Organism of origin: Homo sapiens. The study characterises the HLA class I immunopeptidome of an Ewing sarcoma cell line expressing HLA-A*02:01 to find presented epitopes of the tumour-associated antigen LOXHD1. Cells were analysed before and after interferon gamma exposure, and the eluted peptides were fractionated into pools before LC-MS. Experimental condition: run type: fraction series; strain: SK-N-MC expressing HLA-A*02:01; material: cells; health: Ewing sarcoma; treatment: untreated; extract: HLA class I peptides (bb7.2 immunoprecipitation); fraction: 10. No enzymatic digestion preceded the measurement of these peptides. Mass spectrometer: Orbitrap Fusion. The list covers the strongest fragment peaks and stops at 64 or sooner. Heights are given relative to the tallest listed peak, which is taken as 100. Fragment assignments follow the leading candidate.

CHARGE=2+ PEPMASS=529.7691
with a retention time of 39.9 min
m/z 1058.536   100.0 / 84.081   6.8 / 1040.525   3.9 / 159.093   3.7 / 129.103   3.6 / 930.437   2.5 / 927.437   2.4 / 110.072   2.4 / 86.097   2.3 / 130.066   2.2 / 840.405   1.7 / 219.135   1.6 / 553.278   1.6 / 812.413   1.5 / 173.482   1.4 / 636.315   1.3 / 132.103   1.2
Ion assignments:
- 84.081: K-NH3 immonium
- 86.097: L/I immonium
- 110.072: H immonium
- 132.103: y1
- 159.093: W immonium
- 219.135: y2
- 553.278: b5
- 636.315: b6-H2O
- 812.413: a7
- 840.405: b7
- 927.437: b8
- 930.437: y8
- 1058.536: precursor
Proposed sequence: KTGEHTWSL
Chance of being right: 90%
Modified residues: none
Calculated mass: 1057.5193 Da
Mass error: +4.1 ppm
Bonds covered: 4 of 8
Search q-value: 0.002
Organism: Homo sapiens
Precursor neutral mass: 1057.524 Da
Residues whose order the peaks leave open: T2-H5, T6-W7